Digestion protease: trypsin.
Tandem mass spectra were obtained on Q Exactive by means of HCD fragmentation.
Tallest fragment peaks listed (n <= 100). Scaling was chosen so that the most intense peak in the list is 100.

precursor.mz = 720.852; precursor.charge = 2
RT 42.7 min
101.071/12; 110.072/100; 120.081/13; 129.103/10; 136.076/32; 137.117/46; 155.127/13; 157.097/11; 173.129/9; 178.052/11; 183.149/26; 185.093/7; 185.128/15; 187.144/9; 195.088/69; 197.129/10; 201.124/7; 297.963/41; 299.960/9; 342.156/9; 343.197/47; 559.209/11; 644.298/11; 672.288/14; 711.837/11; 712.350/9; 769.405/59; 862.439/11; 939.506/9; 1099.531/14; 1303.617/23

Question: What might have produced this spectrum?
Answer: HGFC(cam)GIPITDTGR(+10) [high, 99%]

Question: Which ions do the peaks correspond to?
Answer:
m/z 110.07: Imm-H
m/z 120.08: Imm-F
m/z 185.13: y1
m/z 195.09: b2
m/z 342.16: b3
m/z 343.20: y3
m/z 559.21: b5
m/z 644.30: a6
m/z 672.29: b6
m/z 711.84: prec-18(2+)
m/z 712.35: prec-17(2+)
m/z 769.41: y7
m/z 939.51: y9
m/z 1099.53: y10
m/z 1303.62: y12

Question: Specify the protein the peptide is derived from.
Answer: Inosine-5'-monophosphate dehydrogenase 2 (IMPDH2, P12268, Homo sapiens), residues 137 to 149.